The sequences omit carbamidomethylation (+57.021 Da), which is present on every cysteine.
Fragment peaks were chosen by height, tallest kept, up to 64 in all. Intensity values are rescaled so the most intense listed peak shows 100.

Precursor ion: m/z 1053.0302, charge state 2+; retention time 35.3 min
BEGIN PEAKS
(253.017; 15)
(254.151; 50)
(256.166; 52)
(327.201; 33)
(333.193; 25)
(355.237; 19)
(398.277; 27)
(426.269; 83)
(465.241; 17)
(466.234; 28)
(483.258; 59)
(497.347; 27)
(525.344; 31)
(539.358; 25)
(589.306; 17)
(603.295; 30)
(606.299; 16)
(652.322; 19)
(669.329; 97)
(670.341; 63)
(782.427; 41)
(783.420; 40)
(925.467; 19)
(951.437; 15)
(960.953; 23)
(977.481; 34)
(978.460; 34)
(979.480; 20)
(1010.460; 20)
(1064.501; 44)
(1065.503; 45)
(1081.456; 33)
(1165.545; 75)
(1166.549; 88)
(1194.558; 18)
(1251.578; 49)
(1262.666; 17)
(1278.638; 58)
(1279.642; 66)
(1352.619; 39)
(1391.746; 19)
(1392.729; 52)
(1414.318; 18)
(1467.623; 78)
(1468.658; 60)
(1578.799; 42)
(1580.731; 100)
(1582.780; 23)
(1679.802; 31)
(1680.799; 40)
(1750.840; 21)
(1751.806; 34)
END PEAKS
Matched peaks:
y4 466.234
y5 603.295
y9 1081.456
y10 1194.558
y11 1251.578
y12 1352.619
y13 1467.623
y14 1580.731
y15 1679.802
y16 1750.840
y17^2 925.467
b3 256.166
b4 355.237
b5 426.269
b6 525.344
a5 398.277
a6 497.347
y15 isotope 1680.799
ID: GVVVAVLDTGIAYEDHGDFK
Conf.: very high, 98%
Modified residues: none
Formula: C95H145N23O31
Error: -0.9 ppm
Matched intensity: 36%
Neutral mass: 2104.046 Da
Residues whose order the peaks leave open: G1-V3, A12-D15, G17-K20

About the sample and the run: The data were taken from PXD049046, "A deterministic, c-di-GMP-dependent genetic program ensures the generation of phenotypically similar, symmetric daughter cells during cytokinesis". Sample from Myxococcus xanthus. Experimental condition: material: cells; treatment: biotin 100 µM and cephalexin 35 µg/ml; time: 4 h; medium: 1% CTT liquid medium; extract: streptavidin enrichment of biotinylated proteins, on-bead tryptic digest. Peptides were produced with trypsin as the protease. Setup: Orbitrap Exploris 480, HCD.